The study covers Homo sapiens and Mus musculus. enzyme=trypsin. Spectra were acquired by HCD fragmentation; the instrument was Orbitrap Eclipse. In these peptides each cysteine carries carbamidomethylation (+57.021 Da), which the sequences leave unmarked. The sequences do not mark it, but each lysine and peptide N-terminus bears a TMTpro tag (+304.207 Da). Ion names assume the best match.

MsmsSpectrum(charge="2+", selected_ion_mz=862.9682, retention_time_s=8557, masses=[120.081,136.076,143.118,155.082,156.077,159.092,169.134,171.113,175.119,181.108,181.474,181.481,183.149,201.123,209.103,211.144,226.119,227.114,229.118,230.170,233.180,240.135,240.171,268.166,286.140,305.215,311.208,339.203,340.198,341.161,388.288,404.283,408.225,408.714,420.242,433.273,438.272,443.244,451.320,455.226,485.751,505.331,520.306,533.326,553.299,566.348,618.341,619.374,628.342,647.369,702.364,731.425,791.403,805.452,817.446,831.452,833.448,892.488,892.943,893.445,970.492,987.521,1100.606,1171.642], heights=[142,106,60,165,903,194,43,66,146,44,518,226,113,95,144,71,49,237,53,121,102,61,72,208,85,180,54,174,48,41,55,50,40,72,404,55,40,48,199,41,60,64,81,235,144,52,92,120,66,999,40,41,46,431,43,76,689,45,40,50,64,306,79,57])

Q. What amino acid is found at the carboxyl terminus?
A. H, that is, histidine.

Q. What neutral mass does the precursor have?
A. 1723.922 Da. Working: subtract the proton mass 1.00728 from the m/z, then multiply by 2.

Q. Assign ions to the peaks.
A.
* 156.077 = y1 +H
* 227.114 = y2 +A
* 340.198 = y3 +L
* 455.226 = y4 +D
* 892.488 = y9
* 420.242 = b1 +D
* 533.326 = b2 +L
* 647.369 = b3 +N
* 833.448 = b4 +W
* 987.521 = b6 +PG
* 1100.606 = b7 +L
* 1171.642 = b8 +A
* 209.103 = y2-18
* 970.492 = b6-17
* 505.331 = a2
* 619.374 = a3
* 805.452 = a4
* 143.118 = int GL-28
* 155.082 = int PG
* 171.113 = int GL
* 201.123 = int DL-28
* 229.118 = int DL
* 268.166 = int PGL
* 286.140 = int AVD
* 339.203 = int PGLA
* 341.161 = int WPG
* 438.272 = int PGLAV
* 553.299 = int PGLAVD
* 159.092 = imm W
* 305.215 = tag ion

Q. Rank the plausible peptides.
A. DLNWPGLAVDLAH (99%)